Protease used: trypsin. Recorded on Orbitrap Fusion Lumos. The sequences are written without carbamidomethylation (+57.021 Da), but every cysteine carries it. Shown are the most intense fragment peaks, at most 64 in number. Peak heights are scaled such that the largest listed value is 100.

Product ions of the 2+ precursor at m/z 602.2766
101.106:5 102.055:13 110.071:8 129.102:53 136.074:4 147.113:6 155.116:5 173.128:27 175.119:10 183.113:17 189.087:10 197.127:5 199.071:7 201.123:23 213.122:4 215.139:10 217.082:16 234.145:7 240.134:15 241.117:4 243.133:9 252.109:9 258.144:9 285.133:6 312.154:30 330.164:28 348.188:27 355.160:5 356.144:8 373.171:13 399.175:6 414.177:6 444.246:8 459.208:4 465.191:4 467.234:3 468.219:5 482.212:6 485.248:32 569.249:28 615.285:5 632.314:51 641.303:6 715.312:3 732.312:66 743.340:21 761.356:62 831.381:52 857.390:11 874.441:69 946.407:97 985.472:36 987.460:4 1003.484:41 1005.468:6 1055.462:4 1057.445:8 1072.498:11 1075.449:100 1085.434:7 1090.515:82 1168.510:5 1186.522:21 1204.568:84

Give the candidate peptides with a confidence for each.
1. KEDVYSCFR: high

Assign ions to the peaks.
101.106 [a1] | 102.055 [imm. E] | 136.074 [imm. Y] | 175.119 [y1] | 240.134 [b2-H2O] | 241.117 [b2-NH3] | 258.144 [b2] | 355.160 [b3-H2O] | 356.144 [b3-NH3] | 373.171 [b3] | 465.191 [y3-NH3] | 482.212 [y3] | 569.249 [y4] | 732.312 [y5] | 831.381 [y6] | 946.407 [y7] | 1057.445 [y8-H2O] | 1075.449 [y8]
Likely co-fragmented peptide: LSELEFHNSK, charge 2, m/z 602.30; its peaks: 147.113 [y1] | 201.123 [b2] | 234.145 [y2] | 330.164 [b3] | 348.188 [y3] | 485.248 [y4] | 632.314 [y5] | 761.356 [y6] | 874.441 [y7] | 1003.484 [y8] | 1090.515 [y9]